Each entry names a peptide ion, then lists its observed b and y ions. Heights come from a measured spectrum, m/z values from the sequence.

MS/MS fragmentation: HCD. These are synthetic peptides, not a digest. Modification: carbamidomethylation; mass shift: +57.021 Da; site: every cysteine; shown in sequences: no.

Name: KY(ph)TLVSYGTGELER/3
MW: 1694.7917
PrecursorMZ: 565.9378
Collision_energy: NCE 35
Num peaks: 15
175.119 44 y1
304.162 13 y2
372.132 15 b2
386.686 4 b6++
417.246 31 y3
473.180 13 b3
546.288 21 y4
586.264 60 b4
603.310 81 y5
685.332 37 b5
704.357 29 y6
761.379 100 y7
772.364 28 b6
924.442 16 y8
1011.474 15 y9

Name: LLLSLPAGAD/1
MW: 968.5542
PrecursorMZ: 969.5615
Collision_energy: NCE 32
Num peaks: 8
227.175 20 b2
262.103 4 y3
333.140 4 y4
340.259 8 b3
427.292 22 b4
430.193 100 y5
540.376 3 b5
543.277 10 y6

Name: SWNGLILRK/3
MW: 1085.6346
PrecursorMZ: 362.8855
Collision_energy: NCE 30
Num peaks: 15
147.113 6 y1
265.195 10 y4++
274.119 23 b2
303.214 13 y2
321.737 5 y5++
350.247 19 y6++
388.162 2 b3
407.269 19 y7++
416.298 74 y3
445.183 10 b4
500.309 2 y8++
529.382 100 y4
642.466 17 y5
699.488 33 y6
813.531 13 y7

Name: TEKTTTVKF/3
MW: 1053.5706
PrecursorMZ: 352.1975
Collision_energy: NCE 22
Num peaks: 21
166.086 31 y1
197.128 3 y3++
230.624 4 b4++
231.098 21 b2
247.652 19 y4++
281.148 9 b5++
294.181 55 y2
298.176 3 y5++
331.671 4 b6++
359.193 7 b3
393.250 52 y3
412.747 63 y7++
445.253 8 b8++
460.240 12 b4
477.269 100 y8++
494.297 62 y4
561.288 10 b5
595.345 16 y5
662.336 4 b6
696.393 25 y6
761.404 3 b7

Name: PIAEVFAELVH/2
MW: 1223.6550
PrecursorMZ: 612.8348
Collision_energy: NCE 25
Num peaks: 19
156.077 84 y1
211.144 68 b2
255.145 14 y2
282.181 37 b3
368.229 9 y3
411.224 38 b4
497.272 11 y4
510.292 33 b5
568.309 20 y5
657.361 9 b6
715.377 47 y6
728.398 4 b7
814.446 28 y7
857.440 12 b8
943.488 25 y8
970.524 11 b9
1014.525 100 y9
1069.593 10 b10
1127.609 10 y10

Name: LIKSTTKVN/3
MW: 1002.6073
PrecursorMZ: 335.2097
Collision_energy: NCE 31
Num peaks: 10
133.061 47 y1
227.175 5 b2
232.129 15 y2
360.224 45 y3
389.227 73 y7++
445.769 16 y8++
461.272 27 y4
562.320 19 y5
649.352 100 y6
777.446 27 y7

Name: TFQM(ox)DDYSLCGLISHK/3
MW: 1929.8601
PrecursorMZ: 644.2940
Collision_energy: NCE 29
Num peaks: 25
147.113 18 y1
249.123 35 b2
284.172 16 y2
327.700 4 y6++
371.204 47 y3
377.182 5 b3
407.716 29 y7++
464.258 11 y8++
484.288 31 y4
507.774 11 y9++
524.217 4 b4
589.305 18 y10++
597.372 11 y5
646.819 11 y11++
654.393 82 y6
704.332 25 y12++
754.271 18 b6
777.850 29 y13++
814.424 100 y7
841.879 22 y14++
917.335 9 b7
927.508 33 y8
1004.367 11 b8
1014.540 27 y9
1177.603 4 y10

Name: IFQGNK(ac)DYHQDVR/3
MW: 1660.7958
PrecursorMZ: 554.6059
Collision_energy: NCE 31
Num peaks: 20
175.119 18 y1
195.111 5 y3++
261.160 17 b2
274.187 46 y2
327.670 9 y5++
389.218 18 b3
409.201 16 y6++
466.715 9 y7++
517.273 31 y4
551.767 20 y8++
608.789 15 y9++
637.300 100 y10++
654.332 34 y5
701.329 21 y11++
774.863 47 y12++
817.395 26 y6
932.422 27 y7
1102.528 8 y8
1216.571 3 y9
1273.596 12 b10

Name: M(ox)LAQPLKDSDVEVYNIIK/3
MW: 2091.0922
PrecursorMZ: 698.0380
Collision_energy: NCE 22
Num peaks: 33
147.113 12 y1
260.197 10 y2
261.127 44 b2
332.164 30 b3
439.753 6 y7++
457.244 6 b8++
460.222 38 b4
487.324 12 y4
489.287 12 y8++
500.760 6 b9++
558.274 62 b10++
607.808 44 b11++
650.387 54 y5
670.359 14 b6
672.329 64 b12++
711.877 8 y12++
721.863 30 b13++
749.456 50 y6
803.395 8 b14++
816.946 100 y14++
860.417 10 b15++
878.498 80 y7
880.975 46 y15++
916.494 98 y16++
973.036 8 y17++
973.501 14 b17++
977.567 22 y8
1000.513 4 b9
1092.594 8 y9
1115.540 24 b10
1179.626 4 y10
1214.609 8 b11
1294.652 6 y11

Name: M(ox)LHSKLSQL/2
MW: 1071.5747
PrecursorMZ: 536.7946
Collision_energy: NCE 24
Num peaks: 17
132.102 5 y1
260.160 11 y2
261.127 27 b2
347.193 12 y3
398.186 26 b3
406.735 100 y7++
460.277 5 y4
471.247 66 b8++
485.218 8 b4
588.372 10 y5
613.313 8 b5
675.404 47 y6
726.397 21 b6
812.462 70 y7
813.429 35 b7
925.547 3 y8
941.487 6 b8

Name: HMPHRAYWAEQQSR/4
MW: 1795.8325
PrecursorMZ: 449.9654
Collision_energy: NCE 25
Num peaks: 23
175.119 13 y1
195.608 2 y3++
259.638 6 y4++
262.151 37 y2
269.107 60 b2
324.159 1 y5++
330.163 2 b5++
360.505 33 b8+++
365.682 2 b6++
384.184 18 b9+++
390.210 74 y3
427.198 21 b10+++
447.214 23 b7++
469.884 4 b11+++
510.252 3 y12+++
518.268 83 y4
540.253 58 b8++
575.772 100 b9++
640.293 40 b10++
647.311 29 y5
704.322 5 b11++
718.348 4 y6
893.420 3 b7

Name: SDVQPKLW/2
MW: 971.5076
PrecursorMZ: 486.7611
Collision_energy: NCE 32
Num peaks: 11
203.066 38 b2
205.097 17 y1
302.135 20 b3
318.181 19 y2
336.197 3 y5++
430.193 3 b4
446.276 15 y3
543.329 100 y4
671.388 8 y5
768.425 6 b7
770.456 4 y6

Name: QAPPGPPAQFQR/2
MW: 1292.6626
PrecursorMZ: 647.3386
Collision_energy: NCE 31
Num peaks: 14
175.119 2 y1
200.103 2 b2
297.156 3 b3
422.227 11 y7++
450.738 2 y8++
499.264 15 y9++
547.791 100 y10++
548.283 32 b6
746.394 5 y6
843.447 6 y7
844.431 1 b9
900.469 7 y8
997.521 13 y9
1094.574 8 y10

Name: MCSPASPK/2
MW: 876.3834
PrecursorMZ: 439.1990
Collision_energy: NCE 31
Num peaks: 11
147.113 7 y1
244.166 44 y2
250.147 6 y5++
292.078 37 b2
331.198 20 y3
373.679 11 y7++
379.110 9 b3
402.235 5 y4
499.287 51 y5
586.320 100 y6
746.350 71 y7